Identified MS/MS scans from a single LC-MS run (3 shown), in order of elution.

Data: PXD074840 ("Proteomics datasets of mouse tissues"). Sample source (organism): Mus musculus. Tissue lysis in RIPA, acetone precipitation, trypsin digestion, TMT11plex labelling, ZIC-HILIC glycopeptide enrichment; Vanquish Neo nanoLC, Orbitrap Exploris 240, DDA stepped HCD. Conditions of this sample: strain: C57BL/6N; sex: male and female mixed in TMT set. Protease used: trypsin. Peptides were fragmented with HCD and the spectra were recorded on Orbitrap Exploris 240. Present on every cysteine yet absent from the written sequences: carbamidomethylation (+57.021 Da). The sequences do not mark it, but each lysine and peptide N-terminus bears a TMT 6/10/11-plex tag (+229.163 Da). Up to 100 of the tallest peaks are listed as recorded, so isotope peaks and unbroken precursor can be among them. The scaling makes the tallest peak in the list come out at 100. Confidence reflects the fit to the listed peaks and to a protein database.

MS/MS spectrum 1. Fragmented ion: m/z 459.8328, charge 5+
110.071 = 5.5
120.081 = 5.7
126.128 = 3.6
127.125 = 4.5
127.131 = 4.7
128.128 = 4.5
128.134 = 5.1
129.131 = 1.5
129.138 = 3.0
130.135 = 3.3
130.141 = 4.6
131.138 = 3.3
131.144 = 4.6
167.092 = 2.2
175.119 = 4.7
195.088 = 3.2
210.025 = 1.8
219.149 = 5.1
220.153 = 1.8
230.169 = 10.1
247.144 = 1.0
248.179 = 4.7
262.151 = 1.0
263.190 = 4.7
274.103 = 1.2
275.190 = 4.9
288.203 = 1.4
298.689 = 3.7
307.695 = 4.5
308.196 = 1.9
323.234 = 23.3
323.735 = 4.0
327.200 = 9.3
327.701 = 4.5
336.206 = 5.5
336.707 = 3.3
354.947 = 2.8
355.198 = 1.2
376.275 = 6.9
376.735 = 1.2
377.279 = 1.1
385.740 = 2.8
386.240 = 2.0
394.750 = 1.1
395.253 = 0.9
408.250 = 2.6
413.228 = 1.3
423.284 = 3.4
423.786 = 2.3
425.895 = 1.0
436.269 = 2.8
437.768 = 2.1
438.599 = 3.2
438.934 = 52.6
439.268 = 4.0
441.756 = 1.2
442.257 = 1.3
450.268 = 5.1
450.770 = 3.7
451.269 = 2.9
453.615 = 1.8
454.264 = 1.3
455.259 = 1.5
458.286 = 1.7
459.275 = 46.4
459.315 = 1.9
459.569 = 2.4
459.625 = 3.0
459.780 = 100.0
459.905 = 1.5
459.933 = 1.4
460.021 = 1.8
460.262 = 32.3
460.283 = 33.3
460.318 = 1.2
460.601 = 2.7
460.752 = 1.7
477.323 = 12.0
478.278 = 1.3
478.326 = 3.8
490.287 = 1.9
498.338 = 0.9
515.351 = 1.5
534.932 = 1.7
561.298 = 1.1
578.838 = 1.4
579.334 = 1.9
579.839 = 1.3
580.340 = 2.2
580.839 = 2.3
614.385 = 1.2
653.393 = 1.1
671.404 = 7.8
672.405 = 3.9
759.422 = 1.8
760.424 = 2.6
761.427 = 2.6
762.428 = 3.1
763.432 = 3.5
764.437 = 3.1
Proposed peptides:
1. GETSAESEHDAHPAKDR | 90%
Explained intensity: 12%
Backbone bonds with an ion: 3 of 16
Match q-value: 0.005
Protein's organism: Mus musculus
Residues whose order the peaks leave open: G1-E8, H9-H12, P13-D16
Annotated peaks: 175.12: y1 | 408.25: y5^2 | 425.90: y9^3 | 561.30: y8-NH3^2 | 110.07: Imm-H | 230.17: whole tag | 126.13: tag reporter | 127.13: tag reporter | 127.13: tag reporter | 128.13: tag reporter | 128.13: tag reporter | 129.13: tag reporter | 129.14: tag reporter | 130.14: tag reporter | 130.14: tag reporter | 131.14: tag reporter | 131.14: tag reporter

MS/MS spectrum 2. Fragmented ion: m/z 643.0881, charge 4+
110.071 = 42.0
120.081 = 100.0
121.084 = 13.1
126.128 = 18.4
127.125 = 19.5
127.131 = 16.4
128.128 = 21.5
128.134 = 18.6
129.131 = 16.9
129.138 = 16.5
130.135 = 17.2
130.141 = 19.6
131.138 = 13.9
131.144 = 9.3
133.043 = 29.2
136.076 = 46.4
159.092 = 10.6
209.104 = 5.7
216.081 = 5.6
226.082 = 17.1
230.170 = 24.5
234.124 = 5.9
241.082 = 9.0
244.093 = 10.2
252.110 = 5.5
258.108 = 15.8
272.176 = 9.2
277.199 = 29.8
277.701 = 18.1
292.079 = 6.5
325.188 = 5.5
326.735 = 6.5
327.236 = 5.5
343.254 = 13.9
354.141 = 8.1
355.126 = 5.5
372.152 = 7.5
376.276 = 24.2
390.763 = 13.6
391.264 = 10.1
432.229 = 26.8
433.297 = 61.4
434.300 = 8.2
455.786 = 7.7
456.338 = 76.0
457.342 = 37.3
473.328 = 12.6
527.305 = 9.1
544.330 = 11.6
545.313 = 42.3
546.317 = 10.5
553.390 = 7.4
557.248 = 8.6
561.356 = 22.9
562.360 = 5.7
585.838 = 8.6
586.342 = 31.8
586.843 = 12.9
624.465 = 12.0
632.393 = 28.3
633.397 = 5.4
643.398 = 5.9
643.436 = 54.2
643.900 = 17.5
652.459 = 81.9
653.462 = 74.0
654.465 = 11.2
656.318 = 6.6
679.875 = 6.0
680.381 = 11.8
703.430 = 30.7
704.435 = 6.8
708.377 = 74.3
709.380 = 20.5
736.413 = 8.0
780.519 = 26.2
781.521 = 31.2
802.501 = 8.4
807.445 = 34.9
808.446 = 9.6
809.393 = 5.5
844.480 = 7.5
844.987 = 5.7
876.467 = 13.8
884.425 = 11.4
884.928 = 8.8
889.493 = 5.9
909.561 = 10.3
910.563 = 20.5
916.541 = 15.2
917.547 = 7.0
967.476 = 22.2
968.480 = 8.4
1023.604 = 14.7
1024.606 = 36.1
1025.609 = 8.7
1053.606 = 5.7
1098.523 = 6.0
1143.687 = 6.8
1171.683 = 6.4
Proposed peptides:
1. SDIYVCMISFAHNVAAQGK | 99%
Explained intensity: 54%
Backbone bonds with an ion: 15 of 18
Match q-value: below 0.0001
Protein's organism: Mus musculus
Residues whose order the peaks leave open: S1-D2, S9-A11
Annotated peaks: 376.28: y1 | 433.30: y2 | 561.36: y3 | 632.39: y4 | 703.43: y5 | 802.50: y6 | 916.54: y7 | 1053.61: y8 | 527.31: y8^2 | 679.88: y11^2 | 736.41: y12^2 | 432.23: b2 | 545.31: b3 | 708.38: b4 | 807.45: b5 | 967.48: b6 | 1098.52: b7 | 884.43: b13^2 | 544.33: y3-NH3 | 680.38: a4 | 209.10: int(AH) | 252.11: int(HN) | 292.08: int(CM) | 110.07: Imm-H | 120.08: Imm-F | 133.04: Imm-C(cam) | 136.08: Imm-Y | 230.17: whole tag | 126.13: tag reporter | 127.13: tag reporter | 127.13: tag reporter | 128.13: tag reporter | 128.13: tag reporter | 129.13: tag reporter | 129.14: tag reporter | 130.14: tag reporter | 130.14: tag reporter | 131.14: tag reporter | 131.14: tag reporter | 121.08: Imm-F M+1 | 434.30: y2 M+1 | 546.32: b3 M+1 | 562.36: y3 M+1 | 633.40: y4 M+1 | 704.44: y5 M+1 | 709.38: b4 M+1 | 808.45: b5 M+1 | 884.93: b13^2 M+1 | 917.55: y7 M+1 | 968.48: b6 M+1

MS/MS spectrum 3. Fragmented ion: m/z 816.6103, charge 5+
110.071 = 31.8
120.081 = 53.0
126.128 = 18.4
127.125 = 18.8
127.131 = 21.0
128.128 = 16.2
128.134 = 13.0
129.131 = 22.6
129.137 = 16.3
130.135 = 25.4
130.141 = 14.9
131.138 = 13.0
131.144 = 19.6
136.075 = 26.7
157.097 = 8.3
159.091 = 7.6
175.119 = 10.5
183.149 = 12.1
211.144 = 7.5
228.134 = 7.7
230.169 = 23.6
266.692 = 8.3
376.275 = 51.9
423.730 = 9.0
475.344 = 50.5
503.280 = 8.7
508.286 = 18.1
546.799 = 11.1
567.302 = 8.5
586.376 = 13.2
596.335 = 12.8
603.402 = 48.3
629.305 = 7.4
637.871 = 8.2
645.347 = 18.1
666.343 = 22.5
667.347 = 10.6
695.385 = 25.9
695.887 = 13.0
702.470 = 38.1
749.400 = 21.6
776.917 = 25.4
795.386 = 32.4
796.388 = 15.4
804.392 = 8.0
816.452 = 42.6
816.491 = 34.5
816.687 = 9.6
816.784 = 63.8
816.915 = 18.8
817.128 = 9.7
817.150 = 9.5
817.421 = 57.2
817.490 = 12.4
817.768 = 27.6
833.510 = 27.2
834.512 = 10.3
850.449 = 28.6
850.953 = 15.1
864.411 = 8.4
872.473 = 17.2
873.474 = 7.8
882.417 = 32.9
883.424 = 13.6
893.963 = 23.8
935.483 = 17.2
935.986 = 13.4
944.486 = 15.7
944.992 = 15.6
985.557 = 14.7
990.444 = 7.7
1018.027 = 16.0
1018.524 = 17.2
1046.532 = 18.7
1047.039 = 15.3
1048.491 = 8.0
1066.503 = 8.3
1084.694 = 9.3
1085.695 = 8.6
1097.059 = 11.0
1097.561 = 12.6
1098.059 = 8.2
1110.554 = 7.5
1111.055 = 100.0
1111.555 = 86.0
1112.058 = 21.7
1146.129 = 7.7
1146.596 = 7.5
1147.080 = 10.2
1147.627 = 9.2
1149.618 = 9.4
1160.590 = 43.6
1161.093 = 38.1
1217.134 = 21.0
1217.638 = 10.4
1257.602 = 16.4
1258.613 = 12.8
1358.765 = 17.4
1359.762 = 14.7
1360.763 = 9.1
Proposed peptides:
1. SWYESPSFEESLEHIYHQLEPLYLNLHAYVR | 90%
Explained intensity: 31%
Backbone bonds with an ion: 11 of 30
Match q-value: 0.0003
Protein's organism: Mus musculus
Residues whose order the peaks leave open: S1-W2, P6-S7, F8-E20, P21-Y23, N25-L26, A28-V30
Annotated peaks: 175.12: y1 | 508.29: y4 | 645.35: y5 | 872.47: y7 | 985.56: y8 | 1358.77: y11 | 503.28: b2 | 666.34: b3 | 795.39: b4 | 882.42: b5 | 1066.50: b7 | 864.41: b5-H2O | 1048.49: b7-H2O | 110.07: Imm-H | 120.08: Imm-F | 136.08: Imm-Y | 159.09: Imm-W | 230.17: whole tag | 126.13: tag reporter | 127.13: tag reporter | 127.13: tag reporter | 128.13: tag reporter | 128.13: tag reporter | 129.13: tag reporter | 129.14: tag reporter | 130.14: tag reporter | 130.14: tag reporter | 131.14: tag reporter | 131.14: tag reporter | 667.35: b3 M+1 | 796.39: b4 M+1 | 873.47: y7 M+1 | 883.42: b5 M+1 | 1359.76: y11 M+1 | 1360.76: y11 M+2
Further peaks fit a co-eluting peptide: TTEQDLKDYFSTFGEVLMVQVK (4+, m/z 817.20): 376.28: y1 | 475.34: y2 | 603.40: y3 | 702.47: y4 | 804.39: b5 | 833.51: y5